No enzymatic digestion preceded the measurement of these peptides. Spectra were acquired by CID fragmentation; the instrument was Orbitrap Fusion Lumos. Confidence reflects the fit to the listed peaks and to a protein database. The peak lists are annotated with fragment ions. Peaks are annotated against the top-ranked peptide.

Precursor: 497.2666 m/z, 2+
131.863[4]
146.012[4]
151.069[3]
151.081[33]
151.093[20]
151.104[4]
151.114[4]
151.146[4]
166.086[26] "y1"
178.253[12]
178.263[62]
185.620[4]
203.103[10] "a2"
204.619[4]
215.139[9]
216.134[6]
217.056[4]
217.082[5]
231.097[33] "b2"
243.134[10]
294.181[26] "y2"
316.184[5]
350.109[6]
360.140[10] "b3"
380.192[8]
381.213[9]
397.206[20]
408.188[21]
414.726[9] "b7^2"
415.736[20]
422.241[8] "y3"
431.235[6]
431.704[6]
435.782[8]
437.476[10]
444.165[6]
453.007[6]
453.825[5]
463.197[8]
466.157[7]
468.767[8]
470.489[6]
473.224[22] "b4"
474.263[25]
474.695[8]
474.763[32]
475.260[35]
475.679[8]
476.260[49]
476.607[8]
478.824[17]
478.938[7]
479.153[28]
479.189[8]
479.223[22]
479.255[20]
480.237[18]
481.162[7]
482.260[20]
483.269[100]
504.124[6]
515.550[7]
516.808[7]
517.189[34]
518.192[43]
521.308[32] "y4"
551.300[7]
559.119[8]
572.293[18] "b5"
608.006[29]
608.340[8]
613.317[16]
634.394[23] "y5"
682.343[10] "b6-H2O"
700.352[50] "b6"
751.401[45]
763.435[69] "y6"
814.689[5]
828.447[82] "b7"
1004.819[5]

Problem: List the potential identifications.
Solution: TEEIVQKF [99%]

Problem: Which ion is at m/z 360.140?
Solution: m/z 360.140 = b3; the first 3 residues (TEE), charge 1+.

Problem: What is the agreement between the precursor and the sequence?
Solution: Calculated m/z 497.2662 implies an error of +0.8 ppm.